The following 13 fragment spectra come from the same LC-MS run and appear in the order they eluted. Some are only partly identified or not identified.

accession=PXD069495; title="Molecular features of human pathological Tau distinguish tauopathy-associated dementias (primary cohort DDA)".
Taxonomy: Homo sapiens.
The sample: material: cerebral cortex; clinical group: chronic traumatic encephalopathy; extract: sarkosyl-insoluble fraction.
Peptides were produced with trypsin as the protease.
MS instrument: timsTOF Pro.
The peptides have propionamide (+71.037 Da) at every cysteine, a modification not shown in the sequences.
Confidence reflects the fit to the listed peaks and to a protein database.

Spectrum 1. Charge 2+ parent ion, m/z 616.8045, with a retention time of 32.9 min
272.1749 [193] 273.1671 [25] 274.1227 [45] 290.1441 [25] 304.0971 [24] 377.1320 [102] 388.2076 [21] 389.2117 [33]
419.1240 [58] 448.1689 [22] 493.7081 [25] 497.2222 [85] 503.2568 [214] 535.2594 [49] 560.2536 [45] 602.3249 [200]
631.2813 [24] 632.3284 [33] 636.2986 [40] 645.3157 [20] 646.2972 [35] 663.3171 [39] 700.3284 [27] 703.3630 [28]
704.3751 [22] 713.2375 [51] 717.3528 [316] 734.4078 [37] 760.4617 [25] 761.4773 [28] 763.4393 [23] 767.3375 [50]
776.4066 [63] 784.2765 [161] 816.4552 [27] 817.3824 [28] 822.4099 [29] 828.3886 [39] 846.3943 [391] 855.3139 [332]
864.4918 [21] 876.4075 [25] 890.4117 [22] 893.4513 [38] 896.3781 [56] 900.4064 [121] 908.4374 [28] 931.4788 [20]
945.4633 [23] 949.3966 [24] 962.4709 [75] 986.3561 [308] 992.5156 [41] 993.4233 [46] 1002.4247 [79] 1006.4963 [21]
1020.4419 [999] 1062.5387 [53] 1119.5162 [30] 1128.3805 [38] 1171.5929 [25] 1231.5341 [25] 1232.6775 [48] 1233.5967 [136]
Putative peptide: LVCEDVNVDR, probability 0.99
Error: +6.3 ppm
Identified fragments: y2 = 290.1441, y3 = 389.2117, y4 = 503.2568, y5 = 602.3249, y6 = 717.3528, y7 = 846.3943, y8 = 1020.4419, y9 = 1119.5162, y9++ = 560.2536, b5 = 631.2813, y6-NH3 = 700.3284, y7-H2O = 828.3886, y8-H2O = 1002.4247, internal-VC = 274.1227, internal-CE = 304.0971, internal-CED = 419.1240

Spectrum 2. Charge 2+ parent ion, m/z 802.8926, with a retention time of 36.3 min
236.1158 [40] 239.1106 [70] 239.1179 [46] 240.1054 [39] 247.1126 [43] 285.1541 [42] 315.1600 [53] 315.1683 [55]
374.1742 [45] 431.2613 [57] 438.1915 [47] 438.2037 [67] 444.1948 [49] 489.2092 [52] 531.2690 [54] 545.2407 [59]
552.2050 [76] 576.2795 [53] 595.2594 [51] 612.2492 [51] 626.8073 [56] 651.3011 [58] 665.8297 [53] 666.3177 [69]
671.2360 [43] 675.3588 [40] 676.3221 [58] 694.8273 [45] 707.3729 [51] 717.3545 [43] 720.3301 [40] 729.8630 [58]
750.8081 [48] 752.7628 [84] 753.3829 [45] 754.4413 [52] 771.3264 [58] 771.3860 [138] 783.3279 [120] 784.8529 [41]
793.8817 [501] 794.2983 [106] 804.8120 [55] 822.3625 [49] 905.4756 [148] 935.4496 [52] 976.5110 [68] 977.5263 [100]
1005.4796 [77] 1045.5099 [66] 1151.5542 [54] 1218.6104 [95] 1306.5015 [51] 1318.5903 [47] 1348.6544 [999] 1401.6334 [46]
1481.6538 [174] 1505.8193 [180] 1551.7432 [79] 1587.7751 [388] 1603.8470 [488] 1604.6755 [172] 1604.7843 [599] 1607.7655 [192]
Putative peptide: QQPTCATPEFVQGK, probability 0.90
Error: +2.6 ppm
Identified fragments: y4 = 431.2613, y6 = 707.3729, y8 = 905.4756, y9 = 976.5110, y12 = 1348.6544, y3-NH3 = 315.1683, y12-H2O++ = 665.8297, y12-NH3++ = 666.3177, y13-H2O++ = 729.8630, b2-H2O = 239.1106, b5-NH3 = 612.2492, prec-H2O++ = 793.8817, prec = 1604.7843, internal-VQG = 285.1541, internal-PEF = 374.1742, internal-PTCA = 444.1948, internal-PTCAT = 545.2407

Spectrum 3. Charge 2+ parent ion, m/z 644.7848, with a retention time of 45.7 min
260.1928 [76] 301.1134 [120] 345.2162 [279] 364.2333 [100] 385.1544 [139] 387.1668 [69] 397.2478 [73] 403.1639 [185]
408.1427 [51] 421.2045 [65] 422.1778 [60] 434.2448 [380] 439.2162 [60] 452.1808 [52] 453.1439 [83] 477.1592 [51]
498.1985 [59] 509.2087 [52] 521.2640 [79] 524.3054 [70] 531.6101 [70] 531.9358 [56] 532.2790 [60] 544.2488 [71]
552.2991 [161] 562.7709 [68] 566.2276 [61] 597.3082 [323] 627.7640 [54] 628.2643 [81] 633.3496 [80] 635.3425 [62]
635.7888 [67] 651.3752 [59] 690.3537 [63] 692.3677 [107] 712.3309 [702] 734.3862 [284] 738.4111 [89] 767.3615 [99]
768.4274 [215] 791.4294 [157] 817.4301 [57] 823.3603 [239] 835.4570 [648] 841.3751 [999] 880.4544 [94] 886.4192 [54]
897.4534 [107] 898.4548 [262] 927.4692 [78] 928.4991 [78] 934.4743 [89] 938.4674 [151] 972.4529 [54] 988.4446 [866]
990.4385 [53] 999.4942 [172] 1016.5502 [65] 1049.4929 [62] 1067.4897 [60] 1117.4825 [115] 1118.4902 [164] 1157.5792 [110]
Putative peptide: GNEFEDYCLK, probability 0.99
Error: +8.4 ppm
Identified fragments: y2 = 260.1928, y3 = 434.2448, y4 = 597.3082, y5 = 712.3309, y6 = 841.3751, y7 = 988.4446, y8 = 1117.4825, b3 = 301.1134, y6-H2O = 823.3603, internal-EDY = 408.1427, internal-DYC = 453.1439, internal-DYCL = 566.2276

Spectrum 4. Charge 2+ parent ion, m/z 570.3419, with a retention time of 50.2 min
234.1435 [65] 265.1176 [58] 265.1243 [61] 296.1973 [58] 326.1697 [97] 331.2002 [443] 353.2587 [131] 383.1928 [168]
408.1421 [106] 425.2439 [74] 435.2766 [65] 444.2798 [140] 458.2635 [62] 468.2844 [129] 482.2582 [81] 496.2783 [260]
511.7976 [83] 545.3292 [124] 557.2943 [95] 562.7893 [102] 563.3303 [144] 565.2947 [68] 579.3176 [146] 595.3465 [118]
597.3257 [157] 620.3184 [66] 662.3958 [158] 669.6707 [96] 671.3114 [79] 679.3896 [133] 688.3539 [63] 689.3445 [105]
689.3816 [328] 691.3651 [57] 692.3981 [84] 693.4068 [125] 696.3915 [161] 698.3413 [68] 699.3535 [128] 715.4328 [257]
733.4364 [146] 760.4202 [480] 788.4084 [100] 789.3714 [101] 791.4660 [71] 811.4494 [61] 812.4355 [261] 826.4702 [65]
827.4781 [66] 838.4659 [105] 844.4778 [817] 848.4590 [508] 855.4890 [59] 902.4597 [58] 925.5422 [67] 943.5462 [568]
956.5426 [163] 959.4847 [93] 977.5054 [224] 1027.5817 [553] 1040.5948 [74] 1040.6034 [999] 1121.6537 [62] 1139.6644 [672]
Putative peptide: VPVEGLTIPSK, probability 0.99
Error: +8.3 ppm
Identified fragments: y2 = 234.1435, y3 = 331.2002, y4 = 444.2798, y5 = 545.3292, y7 = 715.4328, y8 = 844.4778, y9 = 943.5462, y10 = 1040.5948, b3 = 296.1973, b4 = 425.2439, b5 = 482.2582, b6 = 595.3465, b7 = 696.3915, y8-H2O = 826.4702, y9-H2O = 925.5422, y10-H2O++ = 511.7976, b8-H2O = 791.4660, prec = 1139.6644, internal-PVE = 326.1697, internal-PVEG = 383.1928, internal-PVEGL = 496.2783, internal-PVEGLT = 597.3257, y8-H2O M+1 = 827.4781

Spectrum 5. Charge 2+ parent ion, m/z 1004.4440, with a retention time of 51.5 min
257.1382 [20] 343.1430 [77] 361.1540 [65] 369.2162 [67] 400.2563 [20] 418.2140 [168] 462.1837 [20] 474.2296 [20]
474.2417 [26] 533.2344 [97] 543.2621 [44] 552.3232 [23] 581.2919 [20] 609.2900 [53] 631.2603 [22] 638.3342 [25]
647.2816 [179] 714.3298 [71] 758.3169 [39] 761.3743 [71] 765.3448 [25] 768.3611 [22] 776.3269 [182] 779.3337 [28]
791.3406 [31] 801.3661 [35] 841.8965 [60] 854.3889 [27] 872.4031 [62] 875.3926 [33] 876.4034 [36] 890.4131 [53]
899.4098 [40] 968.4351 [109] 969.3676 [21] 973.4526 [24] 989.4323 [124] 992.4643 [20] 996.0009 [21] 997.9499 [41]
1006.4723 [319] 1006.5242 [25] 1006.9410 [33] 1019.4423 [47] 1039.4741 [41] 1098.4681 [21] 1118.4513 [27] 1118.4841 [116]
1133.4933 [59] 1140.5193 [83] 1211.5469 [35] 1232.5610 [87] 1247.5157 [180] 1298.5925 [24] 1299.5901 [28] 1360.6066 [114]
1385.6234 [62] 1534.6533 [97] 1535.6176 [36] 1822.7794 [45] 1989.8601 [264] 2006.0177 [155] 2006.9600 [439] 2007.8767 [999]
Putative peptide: VSCLCLEENVENDPCK, probability 0.99
Error: -0.6 ppm
Identified fragments: y3 = 418.2140, y4 = 533.2344, y5 = 647.2816, y6 = 776.3269, y7 = 875.3926, y8 = 989.4323, y9 = 1118.4841, y10 = 1247.5157, y11 = 1360.6066, y12 = 1534.6533, b3 = 361.1540, b4 = 474.2417, b6 = 761.3743, b7 = 890.4131, b8 = 1019.4423, b9 = 1133.4933, b10 = 1232.5610, y6-H2O = 758.3169, b3-H2O = 343.1430, b7-H2O = 872.4031, prec = 2007.8767, internal-CLC = 462.1837, y7 M+1 = 876.4034

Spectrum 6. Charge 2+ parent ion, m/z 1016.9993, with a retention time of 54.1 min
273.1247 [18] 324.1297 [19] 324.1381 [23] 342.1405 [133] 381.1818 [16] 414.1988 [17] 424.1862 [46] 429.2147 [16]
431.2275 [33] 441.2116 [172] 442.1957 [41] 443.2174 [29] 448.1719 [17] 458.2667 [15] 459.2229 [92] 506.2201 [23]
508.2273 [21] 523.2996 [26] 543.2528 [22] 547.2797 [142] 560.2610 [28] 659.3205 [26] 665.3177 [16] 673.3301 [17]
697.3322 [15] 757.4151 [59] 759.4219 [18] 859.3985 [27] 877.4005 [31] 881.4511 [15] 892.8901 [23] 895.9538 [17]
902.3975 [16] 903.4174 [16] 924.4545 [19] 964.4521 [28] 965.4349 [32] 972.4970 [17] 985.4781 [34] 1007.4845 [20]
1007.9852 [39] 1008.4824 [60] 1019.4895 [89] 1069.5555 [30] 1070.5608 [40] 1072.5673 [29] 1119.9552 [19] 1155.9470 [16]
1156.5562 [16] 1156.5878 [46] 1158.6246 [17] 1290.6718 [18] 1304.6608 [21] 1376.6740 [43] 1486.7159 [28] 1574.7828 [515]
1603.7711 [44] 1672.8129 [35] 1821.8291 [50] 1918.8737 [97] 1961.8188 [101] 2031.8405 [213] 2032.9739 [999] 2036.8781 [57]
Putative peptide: NASSVPSSFSPNTPLPSTSR, probability 0.90
Error: -1.0 ppm
Identified fragments: y5 = 547.2797, y7 = 757.4151, y9 = 972.4970, y10 = 1069.5555, y11 = 1156.5878, y15 = 1574.7828, y18++ = 924.4545, b3 = 273.1247, b5 = 459.2229, b9 = 877.4005, b10 = 964.4521, b15 = 1486.7159, b4-H2O = 342.1405, b5-H2O = 441.2116, b5-NH3 = 442.1957, b9-H2O = 859.3985, prec-H2O++ = 1007.9852, prec-NH3++ = 1008.4824, prec = 2032.9739, internal-PSSFS = 506.2201, y10 M+1 = 1070.5608

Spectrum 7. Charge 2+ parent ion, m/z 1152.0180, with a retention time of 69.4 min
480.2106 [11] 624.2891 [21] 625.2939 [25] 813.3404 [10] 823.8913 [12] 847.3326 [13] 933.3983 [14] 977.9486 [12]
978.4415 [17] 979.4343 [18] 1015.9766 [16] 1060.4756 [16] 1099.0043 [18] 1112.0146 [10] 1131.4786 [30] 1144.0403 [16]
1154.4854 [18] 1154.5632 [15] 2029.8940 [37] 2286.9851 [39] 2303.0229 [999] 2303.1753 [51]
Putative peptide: SWHNVYCVINNQEMGFYK, probability 0.60; or other, probability 0.40
Identified fragments: y16 = 2029.8940, b5 = 624.2891, b8 = 1060.4756, prec = 2303.0229

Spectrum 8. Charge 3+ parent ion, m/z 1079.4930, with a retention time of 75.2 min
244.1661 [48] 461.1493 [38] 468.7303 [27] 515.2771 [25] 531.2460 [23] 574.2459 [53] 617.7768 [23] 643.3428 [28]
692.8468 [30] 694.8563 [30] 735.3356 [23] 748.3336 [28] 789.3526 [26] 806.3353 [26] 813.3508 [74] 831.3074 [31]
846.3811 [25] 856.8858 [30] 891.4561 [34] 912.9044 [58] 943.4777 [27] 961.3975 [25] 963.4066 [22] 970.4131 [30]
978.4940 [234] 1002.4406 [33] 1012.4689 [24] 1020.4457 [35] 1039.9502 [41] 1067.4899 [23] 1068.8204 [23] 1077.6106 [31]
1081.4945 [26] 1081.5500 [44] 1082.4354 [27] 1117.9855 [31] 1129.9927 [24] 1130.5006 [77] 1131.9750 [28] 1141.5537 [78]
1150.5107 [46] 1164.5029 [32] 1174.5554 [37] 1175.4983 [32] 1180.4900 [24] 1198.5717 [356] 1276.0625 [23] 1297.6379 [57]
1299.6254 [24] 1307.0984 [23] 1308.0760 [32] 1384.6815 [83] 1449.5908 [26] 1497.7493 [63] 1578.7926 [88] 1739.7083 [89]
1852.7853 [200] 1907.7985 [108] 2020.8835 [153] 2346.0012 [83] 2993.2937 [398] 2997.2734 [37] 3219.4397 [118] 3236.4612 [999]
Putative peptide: ESETCDHPPIVSEEDISVGYSTFQDGVPK, probability 0.90
Error: +2.1 ppm
Identified fragments: y2 = 244.1661, y5 = 515.2771, y6 = 643.3428, y8 = 891.4561, y9 = 978.4940, y10 = 1141.5537, y11 = 1198.5717, y12 = 1297.6379, y13 = 1384.6815, y13++ = 692.8468, y14 = 1497.7493, b10 = 1180.4900, b15 = 1739.7083, b16 = 1852.7853, b17++ = 970.4131, b20++ = 1129.9927, b21 = 2346.0012, b27 = 2993.2937, y24-H2O++ = 1299.6254, b17-H2O++ = 961.3975, b18-H2O = 2020.8835, b21-H2O++ = 1164.5029, prec = 3236.4612, internal-SEED = 461.1493

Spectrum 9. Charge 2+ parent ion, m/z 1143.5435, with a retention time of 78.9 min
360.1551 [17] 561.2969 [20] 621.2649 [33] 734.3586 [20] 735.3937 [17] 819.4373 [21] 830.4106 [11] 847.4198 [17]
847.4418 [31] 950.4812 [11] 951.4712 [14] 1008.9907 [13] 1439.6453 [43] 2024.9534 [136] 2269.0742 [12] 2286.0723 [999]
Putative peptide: FNPFDLISDSEASQEETTKK, probability 0.90
Error: +1.1 ppm
Identified fragments: y6 = 735.3937, y8 = 950.4812, y13 = 1439.6453, y18 = 2024.9534, b5 = 621.2649, b6 = 734.3586, b7 = 847.4418, b7-NH3 = 830.4106, a7 = 819.4373, prec = 2286.0723, internal-PFD = 360.1551

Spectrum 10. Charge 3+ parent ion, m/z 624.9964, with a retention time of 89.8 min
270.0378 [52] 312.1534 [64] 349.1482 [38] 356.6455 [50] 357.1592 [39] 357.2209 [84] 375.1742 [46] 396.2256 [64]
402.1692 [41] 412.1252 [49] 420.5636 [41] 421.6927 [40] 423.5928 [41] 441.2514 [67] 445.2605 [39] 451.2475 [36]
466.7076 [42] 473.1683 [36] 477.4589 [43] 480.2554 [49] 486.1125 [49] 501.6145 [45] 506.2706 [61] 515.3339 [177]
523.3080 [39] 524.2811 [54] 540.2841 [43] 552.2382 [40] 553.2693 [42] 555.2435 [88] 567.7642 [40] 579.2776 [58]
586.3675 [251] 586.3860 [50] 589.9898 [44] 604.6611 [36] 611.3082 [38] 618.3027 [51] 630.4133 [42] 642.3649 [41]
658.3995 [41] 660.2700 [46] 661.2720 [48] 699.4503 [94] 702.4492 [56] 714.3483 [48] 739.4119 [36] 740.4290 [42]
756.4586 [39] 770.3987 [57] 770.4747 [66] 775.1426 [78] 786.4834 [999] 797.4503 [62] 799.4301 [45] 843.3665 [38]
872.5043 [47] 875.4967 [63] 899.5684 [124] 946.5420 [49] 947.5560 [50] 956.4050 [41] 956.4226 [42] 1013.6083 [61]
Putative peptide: NELECVTNISLANIIR, probability 0.90
Error: -5.4 ppm
Identified fragments: y4 = 515.3339, y5 = 586.3675, y6 = 699.4503, y7 = 786.4834, y8 = 899.5684, y9 = 1013.6083, b5 = 660.2700, b7-NH3 = 843.3665, b8-H2O = 956.4226

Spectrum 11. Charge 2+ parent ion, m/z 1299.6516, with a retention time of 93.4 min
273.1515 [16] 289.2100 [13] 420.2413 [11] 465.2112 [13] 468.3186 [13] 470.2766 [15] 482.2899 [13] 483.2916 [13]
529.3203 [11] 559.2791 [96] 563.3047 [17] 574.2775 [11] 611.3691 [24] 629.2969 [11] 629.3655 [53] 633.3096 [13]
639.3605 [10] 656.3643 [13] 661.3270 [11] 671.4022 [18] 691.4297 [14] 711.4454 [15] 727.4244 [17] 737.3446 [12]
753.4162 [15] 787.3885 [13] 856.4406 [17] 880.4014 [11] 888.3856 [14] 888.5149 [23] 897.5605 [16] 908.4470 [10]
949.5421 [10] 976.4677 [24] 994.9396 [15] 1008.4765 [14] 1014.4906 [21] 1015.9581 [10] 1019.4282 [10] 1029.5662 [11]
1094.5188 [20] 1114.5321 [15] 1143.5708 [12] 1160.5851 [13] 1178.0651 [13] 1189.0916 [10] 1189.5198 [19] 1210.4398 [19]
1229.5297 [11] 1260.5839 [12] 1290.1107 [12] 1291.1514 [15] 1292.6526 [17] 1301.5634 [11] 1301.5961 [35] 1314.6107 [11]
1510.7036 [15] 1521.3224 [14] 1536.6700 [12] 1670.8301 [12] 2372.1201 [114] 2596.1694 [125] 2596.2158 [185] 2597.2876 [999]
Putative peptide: LLPASFPCIFGPGENQPLSPEASR, probability 0.60; or other, probability 0.40
Identified fragments: y5 = 559.2791, y8 = 856.4406, y22 = 2372.1201, b5 = 482.2899, b6 = 629.3655, b10 = 1160.5851, y6-NH3 = 629.2969, y18-H2O++ = 976.4677, y22-NH3++ = 1178.0651, prec-NH3++ = 1291.1514

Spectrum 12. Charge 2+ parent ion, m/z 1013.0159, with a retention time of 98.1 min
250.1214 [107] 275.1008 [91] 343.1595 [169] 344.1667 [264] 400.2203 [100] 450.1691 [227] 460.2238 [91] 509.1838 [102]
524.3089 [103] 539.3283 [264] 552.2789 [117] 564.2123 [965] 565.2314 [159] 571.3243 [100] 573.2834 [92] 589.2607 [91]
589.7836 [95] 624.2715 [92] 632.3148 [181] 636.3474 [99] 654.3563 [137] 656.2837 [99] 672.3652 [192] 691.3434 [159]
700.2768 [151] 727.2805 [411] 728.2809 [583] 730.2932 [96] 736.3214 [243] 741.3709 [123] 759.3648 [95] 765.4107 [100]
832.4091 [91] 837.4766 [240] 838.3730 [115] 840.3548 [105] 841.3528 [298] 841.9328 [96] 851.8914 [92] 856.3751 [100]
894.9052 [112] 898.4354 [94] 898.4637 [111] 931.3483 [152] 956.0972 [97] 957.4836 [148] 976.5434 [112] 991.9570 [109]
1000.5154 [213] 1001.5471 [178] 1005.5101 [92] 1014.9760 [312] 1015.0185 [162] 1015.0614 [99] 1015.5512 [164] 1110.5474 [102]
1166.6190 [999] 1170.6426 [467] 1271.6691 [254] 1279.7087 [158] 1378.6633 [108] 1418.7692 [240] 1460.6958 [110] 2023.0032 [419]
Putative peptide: NVEYTFTGIYTFESLIK, probability 0.90
Error: +1.5 ppm
Identified fragments: y7 = 837.4766, y8 = 1000.5154, y10 = 1170.6426, y11 = 1271.6691, y11++ = 636.3474, y12 = 1418.7692, y14++ = 841.9328, b3 = 343.1595, b5-H2O = 589.2607, b6-H2O = 736.3214, b7-NH3 = 838.3730

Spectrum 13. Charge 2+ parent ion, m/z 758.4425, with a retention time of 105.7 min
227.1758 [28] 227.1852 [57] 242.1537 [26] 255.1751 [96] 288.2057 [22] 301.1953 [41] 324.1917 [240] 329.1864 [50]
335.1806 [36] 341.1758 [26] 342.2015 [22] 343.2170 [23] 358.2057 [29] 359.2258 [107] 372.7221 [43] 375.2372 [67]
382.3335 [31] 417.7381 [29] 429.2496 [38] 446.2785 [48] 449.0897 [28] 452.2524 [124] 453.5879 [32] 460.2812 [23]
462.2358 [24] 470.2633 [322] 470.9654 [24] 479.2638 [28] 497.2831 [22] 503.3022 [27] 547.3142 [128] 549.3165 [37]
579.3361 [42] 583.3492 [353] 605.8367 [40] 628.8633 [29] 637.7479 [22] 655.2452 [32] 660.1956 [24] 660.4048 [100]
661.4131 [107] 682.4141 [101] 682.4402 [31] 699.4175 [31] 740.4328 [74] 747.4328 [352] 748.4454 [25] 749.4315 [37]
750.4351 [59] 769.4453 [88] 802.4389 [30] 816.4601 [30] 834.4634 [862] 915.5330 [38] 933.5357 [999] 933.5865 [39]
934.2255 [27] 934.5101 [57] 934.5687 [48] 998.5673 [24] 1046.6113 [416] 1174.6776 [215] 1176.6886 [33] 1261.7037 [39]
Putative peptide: unknown